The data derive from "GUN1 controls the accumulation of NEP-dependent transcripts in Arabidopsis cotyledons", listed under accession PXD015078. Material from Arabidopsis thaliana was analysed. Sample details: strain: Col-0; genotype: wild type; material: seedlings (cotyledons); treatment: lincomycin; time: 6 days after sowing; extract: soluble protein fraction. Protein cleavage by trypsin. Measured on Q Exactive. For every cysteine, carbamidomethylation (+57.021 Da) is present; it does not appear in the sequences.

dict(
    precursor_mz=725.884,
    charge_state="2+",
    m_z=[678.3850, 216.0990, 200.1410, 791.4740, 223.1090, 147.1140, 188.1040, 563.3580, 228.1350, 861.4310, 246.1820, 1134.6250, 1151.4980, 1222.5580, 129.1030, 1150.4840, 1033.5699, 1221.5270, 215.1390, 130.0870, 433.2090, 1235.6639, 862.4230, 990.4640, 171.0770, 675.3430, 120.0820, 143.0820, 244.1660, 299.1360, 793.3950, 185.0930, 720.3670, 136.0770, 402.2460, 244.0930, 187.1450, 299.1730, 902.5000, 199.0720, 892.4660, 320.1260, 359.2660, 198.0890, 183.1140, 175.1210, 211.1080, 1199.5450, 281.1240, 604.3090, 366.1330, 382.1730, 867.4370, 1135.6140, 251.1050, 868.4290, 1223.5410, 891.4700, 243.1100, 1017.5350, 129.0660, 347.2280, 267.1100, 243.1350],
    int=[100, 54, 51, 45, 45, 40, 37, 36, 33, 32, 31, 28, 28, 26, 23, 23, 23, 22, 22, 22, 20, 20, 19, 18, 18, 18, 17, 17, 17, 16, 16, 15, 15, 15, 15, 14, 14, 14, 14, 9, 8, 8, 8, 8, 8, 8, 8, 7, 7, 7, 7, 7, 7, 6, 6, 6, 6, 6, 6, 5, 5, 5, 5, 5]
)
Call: NTTTNQIN(deam)GFIVK
Estimated confidence: very strong
Other contenders: none
Modifications: deamidation on N8
Explained intensity: 47%
Bonds covered: 9 of 12
Measured neutral mass: 1449.753 Da
Order not shown by the fragments: N1-T2, N5-Q6, G9-F10
Explained peaks: [(120.08, "immonium F"), (129.10, "y1-H2O"), (130.09, "y1-NH3"), (147.11, "y1"), (188.10, "a2"), (198.09, "b2-H2O"), (199.07, "b2-NH3"), (216.10, "b2"), (243.11, "internal NQ"), (246.18, "y2"), (299.14, "b3-H2O"), (320.13, "internal N(deam)GF"), (359.27, "y3"), (433.21, "internal IN(deam)GF"), (563.36, "y5"), (678.39, "y6"), (791.47, "y7"), (902.50, "y8-NH3"), (1033.57, "y9"), (1134.63, "y10"), (1235.66, "y11")]